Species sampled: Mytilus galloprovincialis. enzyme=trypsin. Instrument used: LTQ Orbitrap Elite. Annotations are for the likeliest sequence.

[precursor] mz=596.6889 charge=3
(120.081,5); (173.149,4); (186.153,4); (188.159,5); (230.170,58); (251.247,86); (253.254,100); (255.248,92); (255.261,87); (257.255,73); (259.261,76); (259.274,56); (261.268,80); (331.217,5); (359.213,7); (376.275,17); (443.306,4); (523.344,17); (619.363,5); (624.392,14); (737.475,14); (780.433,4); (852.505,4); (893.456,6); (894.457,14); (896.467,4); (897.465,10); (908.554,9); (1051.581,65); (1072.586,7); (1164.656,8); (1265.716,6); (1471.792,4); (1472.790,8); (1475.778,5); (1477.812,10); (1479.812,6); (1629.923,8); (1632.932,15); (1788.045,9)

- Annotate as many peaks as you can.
  120.081	imm(F)
230.170	tag ion
331.217	a1
359.213	b1
376.275	y1
523.344	y2
624.392	y3
737.475	y4
852.505	y5
1051.581	b5
1072.586	y7
1164.656	b6
1265.716	b7
1788.045	parent

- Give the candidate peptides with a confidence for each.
  - [TMT6plex]-EK[TMT6plex]GYDLTFK[TMT6plex] (confidence 99%)

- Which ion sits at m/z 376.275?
  The identity of the m/z 376.275 peak is y1: the last residue (K), charge 1+.

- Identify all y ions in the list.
  y1, y2, y3, y4, y5 and y7.

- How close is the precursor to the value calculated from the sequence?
  Compared with the calculated m/z (596.6885), the error amounts to +0.6 ppm.

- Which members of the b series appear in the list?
  b1, b5, b6 and b7.